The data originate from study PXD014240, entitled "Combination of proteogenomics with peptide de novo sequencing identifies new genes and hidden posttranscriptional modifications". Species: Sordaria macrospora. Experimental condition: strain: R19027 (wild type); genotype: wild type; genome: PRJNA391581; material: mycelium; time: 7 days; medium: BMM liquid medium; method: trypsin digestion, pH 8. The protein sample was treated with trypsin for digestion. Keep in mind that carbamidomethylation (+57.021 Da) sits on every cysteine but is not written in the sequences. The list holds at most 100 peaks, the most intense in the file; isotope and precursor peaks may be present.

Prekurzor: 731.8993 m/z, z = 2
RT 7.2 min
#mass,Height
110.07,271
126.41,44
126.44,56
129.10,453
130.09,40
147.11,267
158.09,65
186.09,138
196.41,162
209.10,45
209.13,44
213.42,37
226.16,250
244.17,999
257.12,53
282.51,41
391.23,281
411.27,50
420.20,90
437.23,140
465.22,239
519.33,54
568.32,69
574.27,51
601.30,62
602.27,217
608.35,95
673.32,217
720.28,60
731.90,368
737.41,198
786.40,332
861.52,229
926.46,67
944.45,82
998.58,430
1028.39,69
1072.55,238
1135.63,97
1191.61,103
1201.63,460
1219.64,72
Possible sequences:
* NAAAHHAISAKFPK (prob. 99%)
PTMs: none | Chemical formula: C66H103N21O17 | Monoisotopic mass: 1461.7841 Da | Share of listed intensity explained: 83% | Backbone bonds with an ion: 12 of 13 | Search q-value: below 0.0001 | Organism: Sordaria macrospora
Annotated peaks:
244.17	y_2
1201.63	b_12-H2O
129.10	y_1-H2O
998.58	y_9
731.90	prec++
786.40	b_8
391.23	y_3
110.07	imm(H)
147.11	y_1
226.16	y_2-H2O
465.22	b_5
1072.55	b_11
861.52	y_8
602.27	b_6
673.32	b_7
437.23	b_9++
186.09	b_2
1135.63	y_10
1219.64	b_12
568.32	y_10++
926.46	b_10-H2O
158.09	a_2
519.33	y_4
257.12	b_3
209.10	internal AH
130.09	y_1-NH3